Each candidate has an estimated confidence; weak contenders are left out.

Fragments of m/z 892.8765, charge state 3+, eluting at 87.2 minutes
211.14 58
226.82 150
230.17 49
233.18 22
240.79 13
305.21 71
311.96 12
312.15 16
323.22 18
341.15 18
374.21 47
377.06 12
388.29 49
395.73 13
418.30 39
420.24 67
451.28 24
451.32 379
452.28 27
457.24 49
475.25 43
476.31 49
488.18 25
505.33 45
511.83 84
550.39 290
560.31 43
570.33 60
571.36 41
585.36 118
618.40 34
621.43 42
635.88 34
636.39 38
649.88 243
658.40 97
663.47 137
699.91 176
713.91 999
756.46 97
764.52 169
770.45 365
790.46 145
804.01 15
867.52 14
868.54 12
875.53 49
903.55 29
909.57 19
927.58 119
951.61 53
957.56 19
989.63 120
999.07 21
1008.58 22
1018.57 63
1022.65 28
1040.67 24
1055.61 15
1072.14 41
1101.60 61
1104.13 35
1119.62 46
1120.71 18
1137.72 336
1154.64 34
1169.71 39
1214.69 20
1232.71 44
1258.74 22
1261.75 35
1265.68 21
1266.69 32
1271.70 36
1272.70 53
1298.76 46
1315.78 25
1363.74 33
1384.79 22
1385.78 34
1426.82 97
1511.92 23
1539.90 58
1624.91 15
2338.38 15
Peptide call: (+304.21)-DK(+304.21)VAFEQIPLYTLVK(+304.21) (50%); or (+304.21)-DK(+304.21)VAFEQLPLYTLVK(+304.21) (50%)
These differ only by I and L, which have the same mass.
Observed mass: 2675.608 Da
Annotation, assuming the first:
211.14: internal IP
305.21: whole tag
374.21: internal PLY
420.24: b1
451.32: y1
475.25: internal PLYT
476.31: b3++
511.83: b4++
550.39: y2
585.36: b5++
649.88: b6++
663.47: y3
713.91: b7++
764.52: y4
770.45: b8++
875.53: b10++
909.57: y5-H2O
927.58: y5
951.61: b3
999.07: b12-NH3++
1022.65: b4
1040.67: y6
1055.61: b13-NH3++
1137.72: y7
1169.71: b5
1298.76: b6
1426.82: b7
1539.90: b8
Further peaks fit a co-eluting peptide: (+304.21)-LSLGDLDTLMPQDM(+15.99)INAK(+304.21)PISAAVK(+304.21), charge 4, m/z 893.26; its peaks: b2 505.33, y3 621.43, b5 790.46, b6 903.55, y7 989.63, b7 1018.57, b8 1119.62, b9 1232.71, b10 1363.74

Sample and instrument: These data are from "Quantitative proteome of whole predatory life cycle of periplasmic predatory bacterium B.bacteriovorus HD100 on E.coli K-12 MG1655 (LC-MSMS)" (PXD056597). Taxon: Bdellovibrio bacteriovorus HD100. Recorded for this sample: strain: HD100 and K-12 MG1655; material: cell pellet; genotype: wild type; medium: Ca/HEPES buffer. Peptides were produced with trypsin as the protease. The instrument used was Orbitrap Fusion Lumos.